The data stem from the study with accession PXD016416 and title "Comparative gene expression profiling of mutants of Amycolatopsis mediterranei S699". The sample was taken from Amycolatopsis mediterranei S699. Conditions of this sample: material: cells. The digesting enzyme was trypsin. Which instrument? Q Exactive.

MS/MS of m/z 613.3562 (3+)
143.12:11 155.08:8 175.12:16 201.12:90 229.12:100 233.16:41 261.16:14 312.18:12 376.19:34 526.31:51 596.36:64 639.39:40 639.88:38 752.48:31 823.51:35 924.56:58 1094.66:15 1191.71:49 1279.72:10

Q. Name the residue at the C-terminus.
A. Arginine (R)

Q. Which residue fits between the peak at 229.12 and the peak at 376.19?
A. Gap: 147.07 | Match: phenylalanine (F) | Residue mass: 147.07

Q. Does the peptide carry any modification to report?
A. Nope.

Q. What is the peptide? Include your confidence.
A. VEFLASPGLTALLTIHR
Posterior probability: 99%

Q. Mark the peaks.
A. 229.12 b2, 201.12 a2, 596.36 y11(2+), 924.56 y8, 526.31 y4, 1191.71 y11, 233.16 int FL-28, 639.39 y5, 639.88 y12(2+), 823.51 y7, 376.19 b3, 752.48 y6, 175.12 y1, 1094.66 y10, 261.16 int FL, 312.18 y2, 155.08 int PG

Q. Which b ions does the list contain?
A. b2 and b3.

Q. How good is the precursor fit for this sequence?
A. The calculated value is m/z 613.3560, and the resulting error is +0.3 ppm.

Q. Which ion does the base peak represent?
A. Ion b2 is the peak at m/z 229.12: the first 2 residues (VE), charge 1+.